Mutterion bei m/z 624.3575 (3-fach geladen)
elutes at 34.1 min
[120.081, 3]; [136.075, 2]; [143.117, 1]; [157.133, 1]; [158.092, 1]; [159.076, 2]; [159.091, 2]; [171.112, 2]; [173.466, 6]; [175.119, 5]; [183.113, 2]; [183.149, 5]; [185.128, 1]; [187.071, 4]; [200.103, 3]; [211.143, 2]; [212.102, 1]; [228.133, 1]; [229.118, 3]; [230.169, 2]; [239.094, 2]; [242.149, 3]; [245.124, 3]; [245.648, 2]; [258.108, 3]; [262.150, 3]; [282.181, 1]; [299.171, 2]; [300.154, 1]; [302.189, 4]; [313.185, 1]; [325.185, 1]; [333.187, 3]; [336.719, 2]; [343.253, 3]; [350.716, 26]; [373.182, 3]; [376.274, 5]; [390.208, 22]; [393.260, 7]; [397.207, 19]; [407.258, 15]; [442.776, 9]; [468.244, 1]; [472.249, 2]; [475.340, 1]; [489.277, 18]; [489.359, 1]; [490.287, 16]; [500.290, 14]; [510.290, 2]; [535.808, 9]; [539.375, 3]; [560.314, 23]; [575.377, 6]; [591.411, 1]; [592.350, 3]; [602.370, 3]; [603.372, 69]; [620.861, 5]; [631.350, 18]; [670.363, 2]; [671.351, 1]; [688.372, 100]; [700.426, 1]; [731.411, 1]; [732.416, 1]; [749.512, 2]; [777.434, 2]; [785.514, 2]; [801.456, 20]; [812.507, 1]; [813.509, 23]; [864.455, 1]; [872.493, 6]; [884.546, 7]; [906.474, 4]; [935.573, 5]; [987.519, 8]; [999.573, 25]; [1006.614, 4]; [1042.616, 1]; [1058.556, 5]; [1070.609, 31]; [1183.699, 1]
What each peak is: 175.119 -> y1, 262.150 -> y2, 333.187 -> y3, 390.208 -> y4, 489.277 -> y5, 560.314 -> y6, 631.350 -> y7, 688.372 -> y8, 801.456 -> y9, 872.493 -> y10, 987.519 -> y11, 1058.556 -> y12, 343.253 -> b1, 490.287 -> b2, 603.372 -> b3, 700.426 -> b4, 813.509 -> b5, 884.546 -> b6, 999.573 -> b7, 1070.609 -> b8, 1183.699 -> b9, 158.092 -> y1-NH3, 245.124 -> y2-NH3, 373.182 -> y4-NH3, 472.249 -> y5-NH3, 670.363 -> y8-H2O, 671.351 -> y8-NH3, 539.375 -> b3-CH4SO, 749.512 -> b5-CH4SO, 935.573 -> b7-CH4SO, 1006.614 -> b8-CH4SO, 575.377 -> a3, 785.514 -> a5, 1042.616 -> a8, 143.117 -> int LG-CO, 157.133 -> int LA-CO, 159.076 -> int AS, 171.112 -> int LG, 183.149 -> int LP-CO, 185.128 -> int LA, 187.071 -> int AD, 200.103 -> int GAA, 211.143 -> int LP, 228.133 -> int AVG, 242.149 -> int ALG, 258.108 -> int ADA, 282.181 -> int PLA, 299.171 -> int GAAV, 300.154 -> int LAD, 313.185 -> int ALGA, 397.207 -> int PLAD, 468.244 -> int PLADA, 230.169 -> whole tag
Rank 1: (tmt)-IM(ox)LPLADALGAAVGASR
Confidence in the match: 99%
Runners-up: none close
Modifications: a TMT 6/10/11-plex tag on the N-terminus and oxidation on M2
Molecular formula: C79[13C]4H144N21[15N]O24S
Monoisotopic mass: 1870.0549 Da
Backbone bonds with an ion: 16 of 16
From protein: Probable electron transfer flavoprotein subunit alpha (CTHT_0034170, G0S648)
Residues: 251-267
Protein's organism: Chaetomium thermophilum
Measured neutral mass: 1870.051 Da

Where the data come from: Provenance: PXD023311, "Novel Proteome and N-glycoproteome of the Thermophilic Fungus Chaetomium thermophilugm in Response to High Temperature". Sample from Thermochaetoides thermophila. The sample: strain: CGMCC 3.17990; material: mycelium; medium: CCM medium; time: 3 days growth; temperature: 30, 50 and 55 °C mixed in one TMT set; fraction: 13. Peptides were generated by digestion with trypsin. These are HCD spectra acquired on Q Exactive Plus.